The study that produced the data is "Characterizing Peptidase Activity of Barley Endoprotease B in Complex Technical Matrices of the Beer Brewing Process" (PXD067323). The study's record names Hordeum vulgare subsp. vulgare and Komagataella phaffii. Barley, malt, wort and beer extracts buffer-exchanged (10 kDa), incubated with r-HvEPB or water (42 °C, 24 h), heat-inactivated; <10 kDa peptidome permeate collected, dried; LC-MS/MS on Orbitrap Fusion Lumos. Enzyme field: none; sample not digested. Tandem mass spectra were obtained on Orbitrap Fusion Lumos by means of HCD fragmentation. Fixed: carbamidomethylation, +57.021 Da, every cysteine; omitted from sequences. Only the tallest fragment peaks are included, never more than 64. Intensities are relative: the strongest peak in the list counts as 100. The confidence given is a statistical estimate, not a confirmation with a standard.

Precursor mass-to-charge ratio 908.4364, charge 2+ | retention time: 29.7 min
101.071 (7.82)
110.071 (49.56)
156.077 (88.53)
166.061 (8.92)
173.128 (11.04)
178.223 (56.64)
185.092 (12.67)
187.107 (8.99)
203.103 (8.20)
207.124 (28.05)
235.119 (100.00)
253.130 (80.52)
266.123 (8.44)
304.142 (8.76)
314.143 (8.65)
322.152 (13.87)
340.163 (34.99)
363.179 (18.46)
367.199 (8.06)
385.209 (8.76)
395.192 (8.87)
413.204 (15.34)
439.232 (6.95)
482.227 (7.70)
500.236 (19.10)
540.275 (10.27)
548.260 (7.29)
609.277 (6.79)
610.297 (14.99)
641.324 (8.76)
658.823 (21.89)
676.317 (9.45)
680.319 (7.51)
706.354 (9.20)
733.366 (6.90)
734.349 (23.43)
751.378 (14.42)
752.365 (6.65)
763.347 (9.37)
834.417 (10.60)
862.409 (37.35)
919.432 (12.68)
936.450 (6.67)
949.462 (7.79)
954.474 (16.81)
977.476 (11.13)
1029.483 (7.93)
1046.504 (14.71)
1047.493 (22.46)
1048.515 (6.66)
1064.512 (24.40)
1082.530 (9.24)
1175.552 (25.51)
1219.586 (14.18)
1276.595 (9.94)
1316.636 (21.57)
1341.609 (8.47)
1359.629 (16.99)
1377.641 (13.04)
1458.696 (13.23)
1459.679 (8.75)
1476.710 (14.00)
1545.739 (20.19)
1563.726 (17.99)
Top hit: [Gln->pyro-Glu]-QTTVSPHQGQQTTVSPH
Est. probability: 99%
Modified residues: cyclisation to pyroglutamate on the N-terminus
Monoisotopic mass: 1814.8547 Da
Explained intensity: 81%
Bonds covered: 13 of 16
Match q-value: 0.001
Measured neutral mass: 1814.858 Da
Order not shown by the fragments: Q1-V4
Explained peaks:
235.119  y2-H2O
156.077  y1
253.130  y2
110.071  imm H
862.409  b8
340.163  y3
1175.552  b11
1064.512  y10-H2O
734.349  b7
1047.493  b10
658.823  y12^2
1316.636  y12
1545.739  b15-H2O
500.236  b5
363.179  internal PHQ
1359.629  b13-H2O
954.474  y9
413.204  b4
610.297  y11^2
751.378  y7-H2O
1219.586  y11
1476.710  b14
322.152  y3-H2O
1458.696  b14-H2O
1377.641  b13
919.432  b9
185.092  a2
834.417  a8
540.275  y5
1276.595  b12
676.317  internal PHQGQQ
1082.530  y10
706.354  a7
187.107  internal VS
395.192  b4-H2O
385.209  a4
641.324  y6
1459.679  b14-NH3
266.123  internal HQ
203.103  internal TT
1029.483  b10-H2O
101.071  imm Q
482.227  b5-H2O
680.319  b13-H2O^2
548.260  internal PHQGQ
439.232  y4
936.450  y9-H2O
752.365  y7-NH3